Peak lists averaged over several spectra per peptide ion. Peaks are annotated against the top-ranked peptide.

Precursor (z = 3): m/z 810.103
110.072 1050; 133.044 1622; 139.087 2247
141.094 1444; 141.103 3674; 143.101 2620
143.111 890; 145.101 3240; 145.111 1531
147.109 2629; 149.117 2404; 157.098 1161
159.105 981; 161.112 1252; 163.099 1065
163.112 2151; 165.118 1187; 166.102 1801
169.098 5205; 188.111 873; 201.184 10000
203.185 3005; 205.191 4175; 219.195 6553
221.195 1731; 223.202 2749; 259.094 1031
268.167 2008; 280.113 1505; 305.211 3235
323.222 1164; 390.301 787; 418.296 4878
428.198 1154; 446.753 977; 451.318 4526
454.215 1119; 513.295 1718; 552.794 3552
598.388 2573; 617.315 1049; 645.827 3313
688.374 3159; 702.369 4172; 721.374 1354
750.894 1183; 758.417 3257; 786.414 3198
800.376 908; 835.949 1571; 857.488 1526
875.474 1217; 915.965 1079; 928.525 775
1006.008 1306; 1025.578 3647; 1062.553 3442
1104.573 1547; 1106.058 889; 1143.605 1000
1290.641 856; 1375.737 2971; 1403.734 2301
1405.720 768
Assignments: 133.044 is immonium C(cam), 268.167 is internal GIP, 305.211 is cleaved tag, 390.301 is a1, 418.296 is b1, 428.198 is internal PAVC[Carbamidomethyl], 446.753 is b5 2+, 451.318 is y1, 513.295 is y6 2+, 552.794 is b7 2+, 598.388 is y2, 617.315 is b8 2+, 645.827 is b9 2+, 702.369 is b10 2+, 750.894 is b11 2+, 758.417 is y3, 786.414 is b12 2+, 835.949 is b13 2+, 857.488 is y4, 875.474 is y13 2+, 915.965 is b14 2+, 928.525 is y5, 1006.008 is y15 2+, 1025.578 is y6, 1104.573 is b7, 1290.641 is b9, 1375.737 is a10, 1403.734 is b10
Plausible peptides:
1. [iTRAQ8plex]-IC[Carbamidomethyl]TGRPDEGIPAVC[Carbamidomethyl]FK[iTRAQ8plex]	0.99
Molecular formula: C92[13C]14H174N28[15N]2O30S2
Bonds covered: 12 of 15
Stretches of unproven order: C2-T3, G4-R5, P6-D7

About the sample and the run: Sample from Escherichia coli. The fragmentation method was HCD.